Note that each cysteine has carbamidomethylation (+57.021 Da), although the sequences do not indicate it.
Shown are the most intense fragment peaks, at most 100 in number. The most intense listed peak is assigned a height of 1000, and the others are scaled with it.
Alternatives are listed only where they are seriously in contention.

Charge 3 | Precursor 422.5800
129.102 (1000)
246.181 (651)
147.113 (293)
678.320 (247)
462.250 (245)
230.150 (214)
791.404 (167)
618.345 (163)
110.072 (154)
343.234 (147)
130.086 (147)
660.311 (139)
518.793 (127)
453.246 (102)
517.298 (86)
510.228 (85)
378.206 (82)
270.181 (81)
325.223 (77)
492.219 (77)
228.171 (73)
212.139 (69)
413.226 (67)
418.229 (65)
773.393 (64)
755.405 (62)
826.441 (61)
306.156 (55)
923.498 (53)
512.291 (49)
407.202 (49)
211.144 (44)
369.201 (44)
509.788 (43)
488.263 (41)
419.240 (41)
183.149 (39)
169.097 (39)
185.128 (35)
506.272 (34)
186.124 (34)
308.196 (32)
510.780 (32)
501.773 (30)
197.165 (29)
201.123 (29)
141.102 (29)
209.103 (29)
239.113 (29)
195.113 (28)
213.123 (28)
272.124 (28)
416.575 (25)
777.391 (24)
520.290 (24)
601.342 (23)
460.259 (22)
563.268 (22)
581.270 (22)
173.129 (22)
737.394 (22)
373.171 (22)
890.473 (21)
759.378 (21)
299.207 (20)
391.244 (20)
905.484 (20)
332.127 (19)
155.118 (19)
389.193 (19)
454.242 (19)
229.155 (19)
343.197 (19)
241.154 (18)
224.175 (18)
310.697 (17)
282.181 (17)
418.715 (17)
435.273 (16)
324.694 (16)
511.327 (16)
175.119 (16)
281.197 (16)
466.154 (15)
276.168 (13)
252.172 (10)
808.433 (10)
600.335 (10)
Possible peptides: {"TKLPAHTVGDVK": "confident, 99%"}
Mass error: +3.3 ppm | Share of listed intensity explained: 74% | Bond coverage: 9 of 11 | From protein: Progranulin (GRN, P28799) | Residues: 272-283
Ion assignments:
110.072 → immonium H
129.102 → y(1)-H2O+
130.086 → y(1)-NH3+
141.102 → PA-CO internal
147.113 → y(1)+
169.097 → PA internal
173.129 → TV-CO internal
183.149 → LP-CO internal
201.123 → TV internal
209.103 → AH internal
211.144 → LP internal
212.139 → b(2)-H2O+
213.123 → b(2)-NH3+
228.171 → y(2)-H2O+
229.155 → y(2)-NH3+
230.150 → b(2)+
239.113 → HT internal
246.181 → y(2)+
272.124 → VGD internal
282.181 → LPA internal
306.156 → PAH internal
324.694 → b(6)++
325.223 → b(3)-H2O+
343.197 → y(3)-H2O+
343.234 → b(3)+
369.201 → y(7)-H2O++
373.171 → TVGD internal
378.206 → y(7)++
407.202 → PAHT internal
416.575 → parent-H2O+++
418.229 → y(4)+
419.240 → LPAH internal
453.246 → y(9)-H2O++
462.250 → y(9)++
501.773 → b(10)-H2O++
506.272 → PAHTV internal
509.788 → y(10)-H2O++
510.780 → b(10)++
511.327 → b(5)+
517.298 → y(5)+
518.793 → y(10)++
600.335 → y(6)-H2O+
618.345 → y(6)+
737.394 → y(7)-H2O+
755.405 → y(7)+
808.433 → y(8)-H2O+
826.441 → y(8)+
905.484 → y(9)-H2O+
923.498 → y(9)+

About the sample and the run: The sample was taken from Homo sapiens. Which fragmentation method? HCD.